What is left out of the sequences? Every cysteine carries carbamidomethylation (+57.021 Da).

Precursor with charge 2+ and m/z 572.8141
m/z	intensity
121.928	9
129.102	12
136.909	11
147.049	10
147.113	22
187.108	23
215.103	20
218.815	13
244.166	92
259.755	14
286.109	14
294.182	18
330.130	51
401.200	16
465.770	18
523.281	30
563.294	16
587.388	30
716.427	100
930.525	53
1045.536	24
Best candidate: VDDVEALQKK [99%]
Mods: none
Explained intensity: 64%
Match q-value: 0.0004
Order not shown by the fragments: A6-K9
Marked peaks:
- 147.113: y1
- 587.388: y5
- 716.427: y6
- 930.525: y8
- 465.770: y8^2+
- 1045.536: y9
- 523.281: y9^2+
- 215.103: b2
- 330.130: b3
- 129.102: y1-H2O
- 187.108: a2

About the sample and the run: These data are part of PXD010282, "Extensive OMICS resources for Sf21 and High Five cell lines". The study's record names Spodoptera frugiperda and Trichoplusia ni. Sample conditions: strain: High Five; material: cells; extract: tryptic peptides, high pH reversed-phase prefractionated; method: MaxQuant Andromeda peak list, HCD FTMS. The peptides come from proteins digested with trypsin. These are deconvoluted peaks, so an ion of higher charge, the precursor included, can appear at its 1+ m/z.